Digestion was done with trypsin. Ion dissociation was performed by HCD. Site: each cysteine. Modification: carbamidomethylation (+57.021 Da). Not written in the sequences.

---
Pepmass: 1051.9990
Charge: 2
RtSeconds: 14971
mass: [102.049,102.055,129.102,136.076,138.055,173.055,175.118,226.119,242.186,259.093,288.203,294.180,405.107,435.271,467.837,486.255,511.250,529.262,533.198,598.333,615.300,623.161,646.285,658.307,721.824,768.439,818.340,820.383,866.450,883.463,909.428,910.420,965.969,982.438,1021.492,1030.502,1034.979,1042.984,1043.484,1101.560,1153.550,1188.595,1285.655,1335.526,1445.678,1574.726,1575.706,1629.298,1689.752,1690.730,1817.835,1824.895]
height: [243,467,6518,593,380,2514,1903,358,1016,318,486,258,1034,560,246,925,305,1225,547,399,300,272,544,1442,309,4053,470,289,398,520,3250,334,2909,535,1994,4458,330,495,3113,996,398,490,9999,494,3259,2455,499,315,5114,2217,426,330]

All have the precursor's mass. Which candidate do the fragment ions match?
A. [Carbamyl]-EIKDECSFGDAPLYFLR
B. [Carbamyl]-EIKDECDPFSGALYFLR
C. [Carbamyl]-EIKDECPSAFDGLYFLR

C
Matched b and y ions per candidate: 15 for A, 15 for B and 19 for C.

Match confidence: 99%
Annotation: {"102.06": "E immonium", "136.08": "Y immonium", "173.06": "b1+", "175.12": "y1+", "242.19": "internal-IK", "288.20": "y2+", "405.11": "internal-DEC", "435.27": "y3+", "486.26": "internal-IKDE", "511.25": "b4-H2O+", "529.26": "b4+", "533.20": "internal-KDEC", "598.33": "y4+", "658.31": "b5+", "768.44": "y6+", "818.34": "b6+", "866.45": "y7-NH3+", "883.46": "y7+", "909.43": "y15++", "965.97": "y16++", "1042.98": "precursor-H2O++", "1043.48": "precursor-NH3++", "1101.56": "y9+", "1188.60": "y10+", "1285.66": "y11+", "1445.68": "y12+", "1574.73": "y13+", "1689.75": "y14+", "1817.84": "y15+"}